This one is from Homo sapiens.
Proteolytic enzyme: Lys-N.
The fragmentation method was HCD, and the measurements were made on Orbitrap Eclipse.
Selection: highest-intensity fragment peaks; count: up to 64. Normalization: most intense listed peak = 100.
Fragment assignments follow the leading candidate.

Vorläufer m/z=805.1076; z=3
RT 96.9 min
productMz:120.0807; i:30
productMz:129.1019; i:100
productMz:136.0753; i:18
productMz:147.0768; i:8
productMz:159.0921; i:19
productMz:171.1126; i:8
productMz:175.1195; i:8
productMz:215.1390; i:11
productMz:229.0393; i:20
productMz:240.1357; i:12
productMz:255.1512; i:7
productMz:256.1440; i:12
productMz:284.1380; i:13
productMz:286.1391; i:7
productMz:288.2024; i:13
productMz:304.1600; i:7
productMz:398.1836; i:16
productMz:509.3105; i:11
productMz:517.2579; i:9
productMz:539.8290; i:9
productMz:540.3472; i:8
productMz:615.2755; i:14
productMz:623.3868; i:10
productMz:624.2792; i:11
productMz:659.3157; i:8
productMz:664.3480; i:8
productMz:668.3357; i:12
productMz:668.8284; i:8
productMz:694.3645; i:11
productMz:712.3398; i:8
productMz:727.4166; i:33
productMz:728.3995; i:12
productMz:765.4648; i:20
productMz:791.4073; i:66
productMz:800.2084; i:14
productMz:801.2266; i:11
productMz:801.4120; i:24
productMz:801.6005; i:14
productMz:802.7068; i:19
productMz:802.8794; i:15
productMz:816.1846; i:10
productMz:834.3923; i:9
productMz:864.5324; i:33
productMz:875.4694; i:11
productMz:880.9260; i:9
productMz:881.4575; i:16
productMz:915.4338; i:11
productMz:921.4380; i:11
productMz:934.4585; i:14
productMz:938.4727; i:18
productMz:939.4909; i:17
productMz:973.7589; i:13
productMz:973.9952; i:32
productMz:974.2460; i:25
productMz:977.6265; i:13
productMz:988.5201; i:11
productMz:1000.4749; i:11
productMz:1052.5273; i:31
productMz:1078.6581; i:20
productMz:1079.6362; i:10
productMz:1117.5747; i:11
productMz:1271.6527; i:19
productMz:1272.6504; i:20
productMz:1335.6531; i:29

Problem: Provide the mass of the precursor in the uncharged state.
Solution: Subtract 1.00728 from the m/z and multiply the result by 3: 2412.301 Da.

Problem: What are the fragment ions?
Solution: 791.4073 -> y7; 864.5324 -> b9; 973.9952 -> y18++; 1052.5273 -> y9; 120.0807 -> b2-H2O++; 1335.6531 -> y11; 1078.6581 -> b11; 1272.6504 -> y11-CH4SO iso1; 765.4648 -> b8; 1271.6527 -> y11-CH4SO; 159.0921 -> immonium W; 938.4727 -> y8; 398.1836 -> int(PWN); 977.6265 -> b10; 240.1357 -> b2-NH3; 668.3357 -> y11++; 988.5201 -> y9-CH4SO; 694.3645 -> y6; 509.3105 -> int(PIGVAA); 921.4380 -> y8-NH3; 623.3868 -> b6; 539.8290 -> b11++; 659.3157 -> y11-H2O++; 175.1195 -> y1; 304.1600 -> y5++

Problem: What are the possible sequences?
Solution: KQPIGVAAVITPWNFPSAM(+15.99)ITR
Match confidence: 99%
Also possible: none found

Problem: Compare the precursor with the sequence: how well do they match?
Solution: Referenced to the computed m/z of 805.1069, the error is +0.9 ppm.